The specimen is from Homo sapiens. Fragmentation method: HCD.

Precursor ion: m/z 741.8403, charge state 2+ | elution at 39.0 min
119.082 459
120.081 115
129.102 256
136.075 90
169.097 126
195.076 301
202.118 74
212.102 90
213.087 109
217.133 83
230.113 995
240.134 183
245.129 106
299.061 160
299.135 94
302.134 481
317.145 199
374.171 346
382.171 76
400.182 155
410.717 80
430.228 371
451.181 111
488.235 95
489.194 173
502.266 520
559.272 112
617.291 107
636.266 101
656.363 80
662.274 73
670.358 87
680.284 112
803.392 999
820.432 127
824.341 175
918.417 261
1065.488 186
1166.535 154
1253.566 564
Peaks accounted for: 302.13 y3, 430.23 y4, 559.27 y5, 803.39 y7, 918.42 y8, 1065.49 y9, 1166.54 y10, 1253.57 y11, 230.11 b2, 317.15 b3, 680.28 b6, 212.10 b2-H2O, 213.09 b2-NH3, 299.14 b3-H2O, 400.18 b4-H2O, 662.27 b6-H2O, 202.12 a2, 169.10 int(PA), 217.13 int(PF-CO), 245.13 int(PF), 374.17 int(PFE), 451.18 int(STFD), 489.19 int(DPFE), 502.27 int(PFEK), 670.36 int(PFEKPA), 120.08 F immonium
Match: TQSTFDPFEKPAN[Deamidated]
Confidence in the match: 99%
Alternatives: none
Calculated mass: 1481.6674 Da
Explained intensity: 75%
Protein match: Cyclin-dependent kinase 14 (CDK14, O94921)
Species: Homo sapiens
Residues whose order the peaks leave open: T1-Q2, P7-F8, P11-N13